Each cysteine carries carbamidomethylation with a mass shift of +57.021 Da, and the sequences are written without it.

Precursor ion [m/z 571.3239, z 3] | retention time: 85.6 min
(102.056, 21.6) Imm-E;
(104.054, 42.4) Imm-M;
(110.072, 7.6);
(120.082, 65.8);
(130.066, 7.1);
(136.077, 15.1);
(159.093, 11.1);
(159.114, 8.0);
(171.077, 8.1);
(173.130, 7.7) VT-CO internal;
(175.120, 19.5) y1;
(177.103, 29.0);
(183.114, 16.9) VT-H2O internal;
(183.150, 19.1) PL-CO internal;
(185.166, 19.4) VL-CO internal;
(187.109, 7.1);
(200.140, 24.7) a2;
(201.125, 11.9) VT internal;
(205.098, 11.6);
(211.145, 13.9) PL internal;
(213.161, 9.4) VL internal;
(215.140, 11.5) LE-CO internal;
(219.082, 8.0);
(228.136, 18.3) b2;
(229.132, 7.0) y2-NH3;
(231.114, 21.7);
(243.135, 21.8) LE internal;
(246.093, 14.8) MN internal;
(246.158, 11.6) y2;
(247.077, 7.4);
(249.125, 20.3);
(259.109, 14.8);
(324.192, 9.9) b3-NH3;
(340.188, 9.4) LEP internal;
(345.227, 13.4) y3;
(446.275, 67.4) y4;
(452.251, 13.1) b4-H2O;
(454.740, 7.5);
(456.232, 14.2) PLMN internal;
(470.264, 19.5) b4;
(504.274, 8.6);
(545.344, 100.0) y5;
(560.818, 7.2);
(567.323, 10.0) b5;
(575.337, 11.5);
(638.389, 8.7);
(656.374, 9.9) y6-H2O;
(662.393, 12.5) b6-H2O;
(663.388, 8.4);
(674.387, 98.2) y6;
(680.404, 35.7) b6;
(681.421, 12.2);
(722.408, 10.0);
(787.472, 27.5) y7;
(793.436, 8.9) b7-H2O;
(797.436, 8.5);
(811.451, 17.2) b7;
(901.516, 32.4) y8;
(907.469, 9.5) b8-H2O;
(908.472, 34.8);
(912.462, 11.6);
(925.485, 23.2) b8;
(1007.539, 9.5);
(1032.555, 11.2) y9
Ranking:
* QVLEPLMNLEVTVAR - 0.99
Elemental formula: C75H130N20O23S | Monoisotopic mass: 1710.9338 Da | Matched intensity: 69% | Source protein: Ribosome-releasing factor 2, mitochondrial (GFM2, Q969S9) | Organism: Homo sapiens

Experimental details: Source species: Homo sapiens. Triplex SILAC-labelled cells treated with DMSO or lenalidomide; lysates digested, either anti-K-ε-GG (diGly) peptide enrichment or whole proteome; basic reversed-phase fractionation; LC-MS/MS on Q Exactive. Sample details: extract: whole proteome; method: triplex SILAC (light/medium/heavy), basic reversed-phase fractionation, Q Exactive; silac mix: light DMSO, medium lenalidomide 1 uM, heavy lenalidomide 10 uM; fraction: 16. Proteolytic enzyme: trypsin. The fragments were produced by HCD.